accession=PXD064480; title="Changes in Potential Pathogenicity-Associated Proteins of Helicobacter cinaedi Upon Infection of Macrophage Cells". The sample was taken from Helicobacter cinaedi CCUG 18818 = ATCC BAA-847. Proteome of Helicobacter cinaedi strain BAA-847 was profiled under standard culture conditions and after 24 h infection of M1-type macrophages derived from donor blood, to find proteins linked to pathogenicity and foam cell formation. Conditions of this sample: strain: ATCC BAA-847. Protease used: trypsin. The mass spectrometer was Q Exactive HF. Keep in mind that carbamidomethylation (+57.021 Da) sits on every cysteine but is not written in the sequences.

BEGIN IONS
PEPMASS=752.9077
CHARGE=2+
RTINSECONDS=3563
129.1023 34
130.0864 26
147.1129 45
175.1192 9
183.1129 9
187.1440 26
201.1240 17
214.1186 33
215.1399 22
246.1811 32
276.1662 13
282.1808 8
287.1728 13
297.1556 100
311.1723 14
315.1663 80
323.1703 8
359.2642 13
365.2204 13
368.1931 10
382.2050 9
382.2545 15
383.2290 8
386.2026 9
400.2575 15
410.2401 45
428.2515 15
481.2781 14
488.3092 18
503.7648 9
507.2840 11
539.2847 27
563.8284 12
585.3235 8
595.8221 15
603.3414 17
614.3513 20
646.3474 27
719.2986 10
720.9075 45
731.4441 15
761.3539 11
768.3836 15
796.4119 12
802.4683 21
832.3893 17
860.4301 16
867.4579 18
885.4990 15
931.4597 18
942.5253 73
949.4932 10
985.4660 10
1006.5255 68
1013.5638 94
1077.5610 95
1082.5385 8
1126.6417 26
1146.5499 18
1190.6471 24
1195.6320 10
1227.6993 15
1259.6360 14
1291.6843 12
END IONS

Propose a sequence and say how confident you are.
GGVTIAGM[Oxidation]AKDELVK (confident, 99%)

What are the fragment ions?
147.1129,y1
246.1811,y2
359.2642,y3
488.3092,y4
603.3414,y5
802.4683,y7
949.4932,y8
1006.5255,y9
503.7648,y9^2
1077.5610,y10
539.2847,y10^2
1190.6471,y11
595.8221,y11^2
1291.6843,y12
646.3474,y12^2
214.1186,b3
315.1663,b4
428.2515,b5
1146.5499,b12
1259.6360,b13
129.1023,y1-18
130.0864,y1-17
585.3235,y5-18
885.4990,y8-64
942.5253,y9-64
1013.5638,y10-64
507.2840,y10-64^2
1126.6417,y11-64
563.8284,y11-64^2
1227.6993,y12-64
614.3513,y12-64^2
297.1556,b4-18
410.2401,b5-18
481.2781,b6-18
1195.6320,b13-64
287.1728,a4
400.2575,a5
720.9075,prec-64^2
183.1129,int(VT-18)
187.1440,int(TI-28)
201.1240,int(VT)
215.1399,int(TI)

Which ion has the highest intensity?
The signal at m/z 297.1556 is annotated b4-18: the first 4 residues (GGVT), charge 1+ after loss of water.

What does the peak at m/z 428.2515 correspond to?
m/z 428.2515 is identified as b5, representing the first 5 residues (GGVTI), charge 1+.

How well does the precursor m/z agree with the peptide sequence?
Computed m/z 752.9056, giving +2.8 ppm error.